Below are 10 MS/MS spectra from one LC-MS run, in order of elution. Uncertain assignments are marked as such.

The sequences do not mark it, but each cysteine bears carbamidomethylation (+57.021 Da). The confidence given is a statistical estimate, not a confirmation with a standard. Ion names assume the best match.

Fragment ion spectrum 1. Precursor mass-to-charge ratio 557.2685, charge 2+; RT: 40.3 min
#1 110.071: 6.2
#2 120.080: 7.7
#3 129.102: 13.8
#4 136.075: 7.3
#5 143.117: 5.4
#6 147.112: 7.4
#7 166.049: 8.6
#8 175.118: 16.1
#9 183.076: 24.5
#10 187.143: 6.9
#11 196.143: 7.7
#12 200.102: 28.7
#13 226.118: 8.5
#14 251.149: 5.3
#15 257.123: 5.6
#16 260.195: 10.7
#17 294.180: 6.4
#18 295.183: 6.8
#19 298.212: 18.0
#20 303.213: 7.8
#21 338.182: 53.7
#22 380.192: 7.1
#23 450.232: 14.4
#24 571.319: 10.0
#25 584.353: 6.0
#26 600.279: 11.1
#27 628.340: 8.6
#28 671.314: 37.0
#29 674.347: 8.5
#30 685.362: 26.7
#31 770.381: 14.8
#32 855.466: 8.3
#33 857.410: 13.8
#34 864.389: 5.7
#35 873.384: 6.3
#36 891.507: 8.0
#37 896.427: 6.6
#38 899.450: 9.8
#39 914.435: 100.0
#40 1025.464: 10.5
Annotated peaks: 175.118 [y1+] | 338.182 [y2+] | 600.279 [y4+] | 671.314 [y5+] | 770.381 [y6+] | 857.410 [y7+] | 914.435 [y8+] | 200.102 [b2+] | 257.123 [b3+] | 896.427 [y8-H2O+] | 1025.464 [y9-NH3+] | 183.076 [b2-NH3+] | 120.080 [imm F] | 136.075 [imm Y]
Best hit: AQGSVAFDYR
Reliability: near certain, 99%

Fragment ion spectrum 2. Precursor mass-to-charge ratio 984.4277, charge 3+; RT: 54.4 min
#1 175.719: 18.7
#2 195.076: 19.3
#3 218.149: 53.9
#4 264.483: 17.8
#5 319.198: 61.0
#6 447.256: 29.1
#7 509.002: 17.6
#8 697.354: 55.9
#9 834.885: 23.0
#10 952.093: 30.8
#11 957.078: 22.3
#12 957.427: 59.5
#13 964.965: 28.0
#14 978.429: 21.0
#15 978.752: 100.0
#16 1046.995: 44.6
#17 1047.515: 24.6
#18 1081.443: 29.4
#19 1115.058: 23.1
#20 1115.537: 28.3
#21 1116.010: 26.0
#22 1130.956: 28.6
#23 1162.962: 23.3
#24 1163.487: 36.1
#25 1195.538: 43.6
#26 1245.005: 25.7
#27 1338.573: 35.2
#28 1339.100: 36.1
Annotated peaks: 218.149 [y2+] | 319.198 [y3+] | 447.256 [y4+] | 697.354 [y12++] | 834.885 [y14++] | 964.965 [y16++] | 1338.573 [y22++] | 1162.962 [b19-NH3++] | 978.429 [prec-H2O+++] | 978.752 [prec-NH3+++]
Best hit: QM(ox)GTECHYFICDVGNREEVYQTAK
Reliability: very likely, 90%

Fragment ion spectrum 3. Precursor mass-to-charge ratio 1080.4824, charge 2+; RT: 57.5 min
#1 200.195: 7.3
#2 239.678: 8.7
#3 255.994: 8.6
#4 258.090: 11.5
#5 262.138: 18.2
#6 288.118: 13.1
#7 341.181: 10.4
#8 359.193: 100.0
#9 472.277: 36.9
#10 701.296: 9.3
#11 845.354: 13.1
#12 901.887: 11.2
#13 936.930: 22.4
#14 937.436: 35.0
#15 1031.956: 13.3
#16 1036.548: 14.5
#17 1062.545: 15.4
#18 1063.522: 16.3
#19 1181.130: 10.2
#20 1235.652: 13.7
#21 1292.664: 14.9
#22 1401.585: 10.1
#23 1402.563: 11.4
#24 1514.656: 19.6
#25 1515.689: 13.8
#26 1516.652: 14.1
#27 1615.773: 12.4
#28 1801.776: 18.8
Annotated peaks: 262.138 [y2+] | 359.193 [y3+] | 472.277 [y4+] | 1235.652 [y10+] | 1292.664 [y11+] | 1615.773 [y13+] | 936.930 [y15++] | 288.118 [b3+] | 1801.776 [b15+] | 341.181 [y3-H2O+] | 258.090 [internal PC] | 937.436 [y15++ isotope]
Best hit: TADPCCYGHTQFHLLPDK
Reliability: very likely, 90%

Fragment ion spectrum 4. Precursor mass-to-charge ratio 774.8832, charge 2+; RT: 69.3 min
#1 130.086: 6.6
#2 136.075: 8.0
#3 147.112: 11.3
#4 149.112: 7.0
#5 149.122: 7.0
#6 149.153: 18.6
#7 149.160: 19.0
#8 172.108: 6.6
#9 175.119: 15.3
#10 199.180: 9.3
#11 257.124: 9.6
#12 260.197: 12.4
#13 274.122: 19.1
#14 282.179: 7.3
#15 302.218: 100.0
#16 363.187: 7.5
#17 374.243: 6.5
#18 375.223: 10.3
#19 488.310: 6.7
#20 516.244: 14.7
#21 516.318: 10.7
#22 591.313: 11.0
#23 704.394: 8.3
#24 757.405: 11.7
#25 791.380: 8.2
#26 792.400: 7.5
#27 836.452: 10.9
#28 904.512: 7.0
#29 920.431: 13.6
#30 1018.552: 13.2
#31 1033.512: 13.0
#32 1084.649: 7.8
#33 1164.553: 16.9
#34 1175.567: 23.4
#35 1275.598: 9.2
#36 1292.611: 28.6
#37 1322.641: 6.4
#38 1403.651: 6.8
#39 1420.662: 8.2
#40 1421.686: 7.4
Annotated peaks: 175.119 [y1+] | 791.380 [y6+] | 920.431 [y7+] | 1033.512 [y8+] | 1164.553 [y9+] | 1292.611 [y10+] | 1420.662 [y11+] | 1275.598 [b10+] | 1403.651 [y11-NH3+]
Best hit: KQQMLEWEMAVR
Reliability: near certain, 99%

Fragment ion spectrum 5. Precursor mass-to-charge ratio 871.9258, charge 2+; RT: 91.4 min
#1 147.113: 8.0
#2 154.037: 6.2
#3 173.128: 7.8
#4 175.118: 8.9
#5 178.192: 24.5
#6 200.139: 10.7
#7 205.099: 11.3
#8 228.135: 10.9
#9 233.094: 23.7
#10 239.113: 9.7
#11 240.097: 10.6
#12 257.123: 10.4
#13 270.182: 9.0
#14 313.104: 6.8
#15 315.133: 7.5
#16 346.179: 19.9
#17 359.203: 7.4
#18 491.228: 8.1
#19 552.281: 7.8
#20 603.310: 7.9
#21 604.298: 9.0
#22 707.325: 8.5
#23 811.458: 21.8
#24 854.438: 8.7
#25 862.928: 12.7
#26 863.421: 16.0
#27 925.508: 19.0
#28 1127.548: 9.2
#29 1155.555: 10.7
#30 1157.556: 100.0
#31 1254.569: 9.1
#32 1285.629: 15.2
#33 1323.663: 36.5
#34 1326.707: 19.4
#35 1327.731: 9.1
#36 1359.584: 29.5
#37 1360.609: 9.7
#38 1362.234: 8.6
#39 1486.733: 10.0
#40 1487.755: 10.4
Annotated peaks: 175.118 [y1+] | 359.203 [y3+] | 811.458 [y7+] | 925.508 [y8+] | 1323.663 [y11+] | 1486.733 [y12+] | 257.123 [b2+] | 239.113 [b2-H2O+] | 240.097 [b2-NH3+] | 862.928 [prec-H2O++] | 863.421 [prec-NH3++]
Best hit: QQYPDWNPEILPSR
Reliability: very likely, 90%

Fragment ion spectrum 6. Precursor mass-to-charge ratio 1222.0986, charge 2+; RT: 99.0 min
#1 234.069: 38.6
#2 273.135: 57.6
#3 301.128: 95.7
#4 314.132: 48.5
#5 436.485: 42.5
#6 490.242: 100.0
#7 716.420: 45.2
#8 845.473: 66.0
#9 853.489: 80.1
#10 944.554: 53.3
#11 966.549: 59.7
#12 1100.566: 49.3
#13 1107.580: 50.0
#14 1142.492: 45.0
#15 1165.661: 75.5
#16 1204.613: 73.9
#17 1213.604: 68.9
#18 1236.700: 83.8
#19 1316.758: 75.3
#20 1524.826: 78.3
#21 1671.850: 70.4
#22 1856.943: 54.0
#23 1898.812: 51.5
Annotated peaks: 716.420 [y6+] | 853.489 [y7+] | 1165.661 [y10+] | 1236.700 [y11+] | 1671.850 [y14+] | 1856.943 [y16+] | 301.128 [b2+] | 273.135 [a2+]
Best hit: NWSAAGNAFCQAAQLHLQLQSK
Reliability: very likely, 90%

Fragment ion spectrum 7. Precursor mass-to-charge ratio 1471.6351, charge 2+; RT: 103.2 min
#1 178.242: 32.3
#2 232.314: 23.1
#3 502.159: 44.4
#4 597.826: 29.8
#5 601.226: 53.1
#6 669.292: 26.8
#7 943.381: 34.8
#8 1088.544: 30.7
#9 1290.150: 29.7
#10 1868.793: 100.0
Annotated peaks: 1868.793 [y16+] | 502.159 [b4+] | 601.226 [b5+] | 943.381 [b9-H2O+]
Best hit: CPEDVSSSVLPSGDLMCDCPQGYQLK
Reliability: toss-up, 60%

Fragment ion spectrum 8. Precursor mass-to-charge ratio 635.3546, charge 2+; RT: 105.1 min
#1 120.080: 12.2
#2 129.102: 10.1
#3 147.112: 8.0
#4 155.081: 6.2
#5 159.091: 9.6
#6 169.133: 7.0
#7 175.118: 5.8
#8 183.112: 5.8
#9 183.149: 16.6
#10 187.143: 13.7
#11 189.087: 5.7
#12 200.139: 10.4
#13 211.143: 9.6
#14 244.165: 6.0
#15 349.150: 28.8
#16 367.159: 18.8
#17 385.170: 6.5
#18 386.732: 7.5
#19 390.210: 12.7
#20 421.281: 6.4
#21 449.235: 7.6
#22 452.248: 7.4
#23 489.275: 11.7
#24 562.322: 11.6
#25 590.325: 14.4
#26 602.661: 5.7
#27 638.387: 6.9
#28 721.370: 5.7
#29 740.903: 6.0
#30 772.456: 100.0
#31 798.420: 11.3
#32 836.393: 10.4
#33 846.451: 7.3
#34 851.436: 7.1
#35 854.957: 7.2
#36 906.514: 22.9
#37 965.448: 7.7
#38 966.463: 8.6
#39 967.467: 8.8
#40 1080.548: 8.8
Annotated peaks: 147.112 [y1+] | 449.235 [y5+] | 562.322 [y6+] | 772.456 [y8+] | 386.732 [y8++] | 385.170 [b4+] | 129.102 [y1-H2O+] | 367.159 [b4-H2O+] | 183.112 [a2+]
Best hit: (pyro)-QVSSIPIISGGTK
Reliability: very likely, 90%
Looks chimeric with: VPLSQLLTSEDMTVSQR, 3+, precursor 635.33. Ions: 175.118 [y1+] | 390.210 [y3+] | 489.275 [y4+] | 590.325 [y5+] | 638.387 [b6+] | 721.370 [y6+] | 836.393 [y7+]

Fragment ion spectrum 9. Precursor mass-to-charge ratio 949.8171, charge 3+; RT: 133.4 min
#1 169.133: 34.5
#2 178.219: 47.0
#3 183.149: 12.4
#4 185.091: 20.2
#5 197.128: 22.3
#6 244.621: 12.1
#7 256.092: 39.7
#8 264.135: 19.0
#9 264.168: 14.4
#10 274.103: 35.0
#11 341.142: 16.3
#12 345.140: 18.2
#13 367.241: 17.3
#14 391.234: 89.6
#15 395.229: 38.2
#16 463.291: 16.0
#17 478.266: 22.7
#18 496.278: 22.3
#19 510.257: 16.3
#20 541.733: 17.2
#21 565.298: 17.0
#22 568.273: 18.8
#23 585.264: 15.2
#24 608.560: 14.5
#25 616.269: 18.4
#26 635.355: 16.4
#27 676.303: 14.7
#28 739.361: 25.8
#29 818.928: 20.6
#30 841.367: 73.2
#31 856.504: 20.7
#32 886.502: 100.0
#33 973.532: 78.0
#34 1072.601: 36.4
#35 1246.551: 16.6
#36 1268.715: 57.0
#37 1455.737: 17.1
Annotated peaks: 391.234 [y3+] | 395.229 [y7++] | 886.502 [y8+] | 973.532 [y9+] | 1072.601 [y10+] | 1268.715 [y12+] | 274.103 [b3+] | 345.140 [b4+] | 739.361 [b8+] | 478.266 [y9-H2O++] | 256.092 [b3-H2O+] | 169.133 [internal PV-CO] | 185.091 [internal PS] | 197.128 [internal PV] | 496.278 [internal PPTSI] | 568.273 [internal PGADNL]
Best hit: DSAAPSPIPGADNLSADPVVSPPTSIPFK
Reliability: very likely, 90%

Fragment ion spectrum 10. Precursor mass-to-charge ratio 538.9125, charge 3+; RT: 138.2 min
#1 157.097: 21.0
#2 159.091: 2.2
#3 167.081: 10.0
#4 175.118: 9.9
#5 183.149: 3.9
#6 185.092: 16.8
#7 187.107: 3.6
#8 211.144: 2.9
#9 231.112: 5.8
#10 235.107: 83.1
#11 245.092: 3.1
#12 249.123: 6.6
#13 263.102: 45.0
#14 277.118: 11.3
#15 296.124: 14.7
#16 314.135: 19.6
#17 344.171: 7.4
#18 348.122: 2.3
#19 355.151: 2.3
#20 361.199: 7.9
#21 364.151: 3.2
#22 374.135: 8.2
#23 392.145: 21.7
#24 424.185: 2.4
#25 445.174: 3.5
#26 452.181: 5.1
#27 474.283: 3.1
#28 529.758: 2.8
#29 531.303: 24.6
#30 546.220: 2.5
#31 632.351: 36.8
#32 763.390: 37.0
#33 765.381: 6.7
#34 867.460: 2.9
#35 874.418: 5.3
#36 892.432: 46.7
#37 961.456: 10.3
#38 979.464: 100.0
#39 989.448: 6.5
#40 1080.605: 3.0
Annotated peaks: 175.118 [y1+] | 361.199 [y2+] | 474.283 [y3+] | 531.303 [y4+] | 632.351 [y5+] | 763.390 [y6+] | 892.432 [y7+] | 979.464 [y8+] | 263.102 [b2+] | 392.145 [b3+] | 344.171 [y2-NH3+] | 874.418 [y7-H2O+] | 961.456 [y8-H2O+] | 529.758 [y9-H2O++] | 245.092 [b2-H2O+] | 374.135 [b3-H2O+] | 235.107 [a2+] | 364.151 [a3+] | 157.097 [internal PS-CO] | 167.081 [internal PS-H2O] | 185.092 [internal PS] | 249.123 [internal FE-CO] | 277.118 [internal FE] | 296.124 [internal PSE-H2O] | 314.135 [internal PSE] | 348.122 [internal SEM] | 424.185 [internal FEF] | 445.174 [internal PSEM] | 546.220 [internal PSEMT] | 159.091 [imm W]
Best hit: DFEFPSEMTGIWR
Reliability: near certain, 99%

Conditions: This one is from Homo sapiens. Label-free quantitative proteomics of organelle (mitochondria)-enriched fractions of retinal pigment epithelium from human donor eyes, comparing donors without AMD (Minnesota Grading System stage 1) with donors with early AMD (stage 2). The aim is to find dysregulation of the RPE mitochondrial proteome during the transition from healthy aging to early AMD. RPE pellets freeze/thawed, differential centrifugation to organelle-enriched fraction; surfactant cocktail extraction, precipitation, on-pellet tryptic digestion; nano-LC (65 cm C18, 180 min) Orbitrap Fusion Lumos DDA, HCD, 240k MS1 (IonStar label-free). Experimental condition: material: retinal pigment epithelium, organelle-enriched fraction; clinical group: early AMD (Minnesota Grading System stage 2). Enzymatic digestion was performed using trypsin. The instrument was Orbitrap Fusion Lumos.